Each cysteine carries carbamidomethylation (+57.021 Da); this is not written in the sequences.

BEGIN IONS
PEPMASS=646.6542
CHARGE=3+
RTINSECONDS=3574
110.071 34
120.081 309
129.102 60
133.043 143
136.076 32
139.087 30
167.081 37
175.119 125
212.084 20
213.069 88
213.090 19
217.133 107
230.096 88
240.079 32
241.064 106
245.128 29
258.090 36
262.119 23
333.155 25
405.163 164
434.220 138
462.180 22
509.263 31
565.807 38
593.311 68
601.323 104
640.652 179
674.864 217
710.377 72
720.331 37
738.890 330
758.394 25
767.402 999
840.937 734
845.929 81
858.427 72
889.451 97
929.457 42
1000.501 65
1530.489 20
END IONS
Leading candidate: CPFGGAFALAAGLRDCVR [99%]
Chemical formula: C84H132N26O23S2 | Calculated mass: 1936.9400 Da | Precursor mass error: +0.4 ppm | Intensity explained: 88% | Cleavages seen: 11 of 17 | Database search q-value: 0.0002 | Organism: Homo sapiens | Order not shown by the fragments: A10-D15, C16-V17
Annotated peaks: 175.119 -> y1; 434.220 -> y3; 509.263 -> y9^2; 565.807 -> y10^2; 601.323 -> y11^2; 674.864 -> y12^2; 710.377 -> y13^2; 738.890 -> y14^2; 767.402 -> y15^2; 840.937 -> y16^2; 889.451 -> y17^2; 593.311 -> y17^3; 258.090 -> b2; 405.163 -> b3; 462.180 -> b4; 858.427 -> y7-NH3; 929.457 -> y8-NH3; 1000.501 -> y9-NH3; 758.394 -> y15-H2O^2; 240.079 -> b2-H2O; 133.043 -> a1; 230.096 -> a2; 640.652 -> precursor-H2O^3; 217.133 -> internal PF-CO; 245.128 -> internal PF; 262.119 -> internal FGG; 333.155 -> internal FGGA; 120.081 -> imm. F

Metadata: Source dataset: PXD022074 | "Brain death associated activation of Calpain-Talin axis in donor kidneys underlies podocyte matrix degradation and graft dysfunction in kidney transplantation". Sample from Homo sapiens. Experimental condition: run type: fraction series; material: kidney cortex biopsy, pooled; fraction: gel slice 13. Peptides were generated by digestion with trypsin. The mass spectrometer was Q Exactive HF.